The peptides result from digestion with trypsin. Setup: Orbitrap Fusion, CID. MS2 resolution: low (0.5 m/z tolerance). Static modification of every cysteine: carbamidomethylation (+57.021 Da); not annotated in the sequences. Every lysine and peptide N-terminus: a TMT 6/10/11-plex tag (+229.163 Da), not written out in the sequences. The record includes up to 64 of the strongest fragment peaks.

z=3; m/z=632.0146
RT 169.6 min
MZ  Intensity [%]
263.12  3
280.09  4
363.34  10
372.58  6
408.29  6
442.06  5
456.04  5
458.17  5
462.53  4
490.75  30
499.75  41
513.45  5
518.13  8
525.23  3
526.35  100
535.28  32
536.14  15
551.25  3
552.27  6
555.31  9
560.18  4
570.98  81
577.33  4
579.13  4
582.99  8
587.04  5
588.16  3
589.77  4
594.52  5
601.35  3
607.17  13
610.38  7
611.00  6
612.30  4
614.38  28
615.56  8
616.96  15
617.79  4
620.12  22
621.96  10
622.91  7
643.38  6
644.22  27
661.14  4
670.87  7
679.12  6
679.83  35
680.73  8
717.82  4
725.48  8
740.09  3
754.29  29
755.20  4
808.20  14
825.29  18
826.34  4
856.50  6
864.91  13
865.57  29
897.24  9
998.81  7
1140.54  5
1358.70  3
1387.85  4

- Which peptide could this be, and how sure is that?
  ILVGLGDTAAFAQQNF (0.99)

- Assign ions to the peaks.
  280.09 y2, 536.14 y4, 607.17 y5, 754.29 y6, 825.29 y7, 555.31 b3, 612.30 b4, 725.48 b5, 363.34 b5 2+, 499.75 b8 2+, 535.28 b9 2+, 1140.54 b10, 570.98 b10 2+, 644.22 b11 2+, 1358.70 b12, 679.83 b12 2+, 864.91 b15 2+, 518.13 y4-H2O, 490.75 b8-H2O 2+, 526.35 b9-H2O 2+, 670.87 b12-H2O 2+, 808.20 b14 2+ or y7-NH3, 755.20 y6 iso1, 826.34 y7 iso1

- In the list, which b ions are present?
  b3, b4, b5, b8, b9, b10, b11, b12 and b15.

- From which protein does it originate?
  Selenide (PAPYR_6069, A0ABQ8UND8), residues 433 to 448.